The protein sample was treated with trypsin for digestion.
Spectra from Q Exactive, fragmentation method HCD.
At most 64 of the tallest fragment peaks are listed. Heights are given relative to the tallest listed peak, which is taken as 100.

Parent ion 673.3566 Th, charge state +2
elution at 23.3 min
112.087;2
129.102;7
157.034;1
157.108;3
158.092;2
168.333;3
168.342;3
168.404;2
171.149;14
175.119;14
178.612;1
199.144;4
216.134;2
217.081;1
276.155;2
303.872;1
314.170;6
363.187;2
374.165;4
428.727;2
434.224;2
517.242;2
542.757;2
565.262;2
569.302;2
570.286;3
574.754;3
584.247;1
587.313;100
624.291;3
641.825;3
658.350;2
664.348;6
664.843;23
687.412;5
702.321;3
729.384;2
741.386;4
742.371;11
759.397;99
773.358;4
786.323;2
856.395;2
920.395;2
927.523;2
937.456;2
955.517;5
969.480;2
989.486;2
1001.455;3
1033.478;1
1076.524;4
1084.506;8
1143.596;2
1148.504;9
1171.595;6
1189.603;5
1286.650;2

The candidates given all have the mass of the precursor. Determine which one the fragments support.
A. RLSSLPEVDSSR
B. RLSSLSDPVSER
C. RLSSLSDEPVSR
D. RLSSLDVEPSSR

(B)
Count the b and y ions that match: 5 for A, 9 for B, 7 for C and 5 for D.

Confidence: 0.99
Annotation: 112.087 [R-NH3 immonium], 157.108 [y1-H2O], 158.092 [y1-NH3], 175.119 [y1], 217.081 [SE internal], 374.165 [y3-NH3], 428.727 [b8(2+)], 569.302 [y5-H2O], 570.286 [y5-NH3], 587.313 [y5], 664.348 [precursor-H2O(2+)], 664.843 [precursor-NH3(2+)], 741.386 [b7-H2O], 742.371 [b7-NH3], 759.397 [b7], 927.523 [a9], 955.517 [b9], 989.486 [y9], 1076.524 [y10], 1143.596 [a11], 1171.595 [b11], 1189.603 [y11]
Probably mixed in: VVDLM[+15.9949]AHMASKE (2+, m/z 673.82): 199.144 [b2], 276.155 [y2], 314.170 [b3], 363.187 [y3], 434.224 [y4], 565.262 [y5], 702.321 [y6], 773.358 [y7], 920.395 [y8], 1033.478 [y9], 1148.504 [y10]